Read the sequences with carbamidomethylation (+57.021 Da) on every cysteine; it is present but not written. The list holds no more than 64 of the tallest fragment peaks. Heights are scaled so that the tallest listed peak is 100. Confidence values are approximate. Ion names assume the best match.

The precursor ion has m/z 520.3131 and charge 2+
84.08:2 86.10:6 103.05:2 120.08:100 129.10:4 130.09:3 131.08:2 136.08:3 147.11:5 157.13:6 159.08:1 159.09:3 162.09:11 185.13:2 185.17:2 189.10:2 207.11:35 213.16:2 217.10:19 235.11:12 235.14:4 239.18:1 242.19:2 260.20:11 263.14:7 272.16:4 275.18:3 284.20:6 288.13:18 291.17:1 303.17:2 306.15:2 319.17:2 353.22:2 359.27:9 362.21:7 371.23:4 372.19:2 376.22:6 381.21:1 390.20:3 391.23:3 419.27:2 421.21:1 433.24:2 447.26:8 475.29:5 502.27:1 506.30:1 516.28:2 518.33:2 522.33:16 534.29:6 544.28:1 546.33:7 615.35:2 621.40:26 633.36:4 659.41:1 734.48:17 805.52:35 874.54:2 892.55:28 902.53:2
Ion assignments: 147.11 y1, 260.20 y2, 359.27 y3, 522.33 y4, 621.40 y5, 734.48 y6, 805.52 y7, 892.55 y8, 235.11 b2, 306.15 b3, 129.10 y1-H2O, 130.09 y1-NH3, 242.19 y2-H2O, 874.54 y8-H2O, 217.10 b2-H2O, 288.13 b3-H2O, 207.11 a2, 131.08 int SA-CO, 157.13 int AI-CO, 159.08 int SA, 185.13 int AI, 185.17 int IV-CO, 213.16 int IV, 235.14 int VY-CO, 263.14 int VY, 272.16 int SAI, 284.20 int AIV, 362.21 int VYV, 371.23 int SAIV, 376.22 int IVY, 447.26 int AIVY, 475.29 int IVYV, 84.08 immonium K-NH3, 86.10 immonium L/I, 120.08 immonium F, 136.08 immonium Y
ID: FSAIVYVLK
Certainty: 0.99
Mods: none; Monoisotopic mass: 1038.6114 Da; Error: +0.3 ppm; Share of listed intensity explained: 85%; Bond coverage: 8 of 8; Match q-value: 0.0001; Order taken from the database: none

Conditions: Taxon: Lathyrus oleraceus. Experimental condition: material: chloroplast membrane fraction; extract: sucrose gradient membrane fraction, in-gel tryptic digest. Digested with trypsin. Instrument: Orbitrap Eclipse.